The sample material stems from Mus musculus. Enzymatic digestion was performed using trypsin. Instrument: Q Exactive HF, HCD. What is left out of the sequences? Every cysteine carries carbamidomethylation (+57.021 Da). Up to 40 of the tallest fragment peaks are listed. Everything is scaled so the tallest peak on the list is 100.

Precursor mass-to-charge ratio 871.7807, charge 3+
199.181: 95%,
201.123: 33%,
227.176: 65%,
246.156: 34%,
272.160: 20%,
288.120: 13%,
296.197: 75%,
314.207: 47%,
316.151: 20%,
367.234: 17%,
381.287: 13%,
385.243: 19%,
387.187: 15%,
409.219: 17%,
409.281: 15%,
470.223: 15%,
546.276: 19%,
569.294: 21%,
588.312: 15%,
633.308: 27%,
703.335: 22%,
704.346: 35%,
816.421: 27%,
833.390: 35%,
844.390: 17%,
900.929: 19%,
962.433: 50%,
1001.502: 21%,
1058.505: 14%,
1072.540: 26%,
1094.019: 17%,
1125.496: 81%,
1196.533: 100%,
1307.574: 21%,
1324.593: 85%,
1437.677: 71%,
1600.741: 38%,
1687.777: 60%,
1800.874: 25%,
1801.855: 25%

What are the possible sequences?
LLSIASEVLSYLQAYEEASHYAR (confidence 0.99)

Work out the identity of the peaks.
* 246.156 = y2 +AR
* 409.219 = y3 +Y
* 546.276 = y4 +H
* 633.308 = y5 +S
* 704.346 = y6 +A
* 833.390 = y7 +E
* 962.433 = y8 +E
* 1125.496 = y9 +Y
* 1196.533 = y10 +A
* 1324.593 = y11 +Q
* 1437.677 = y12 +L
* 1600.741 = y13 +Y
* 1687.777 = y14 +S
* 844.390 = y14^2
* 900.929 = y15^2 +L
* 1058.505 = y18^2 +SEV
* 1094.019 = y19^2 +A
* 227.176 = b2 +LL
* 314.207 = b3 +S
* 1307.574 = y11-NH3
* 296.197 = b3-H2O
* 409.281 = b4-H2O
* 199.181 = a2
* 201.123 = internal LS
* 272.160 = internal SIA
* 288.120 = internal ASE
* 316.151 = internal SEV
* 385.243 = internal LSIA
* 387.187 = internal ASEV

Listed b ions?
b2 and b3.

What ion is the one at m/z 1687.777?
m/z 1687.777, ion y14, the last 14 residues (SYLQAYEEASHYAR), charge 1+.

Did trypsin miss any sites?
None were missed.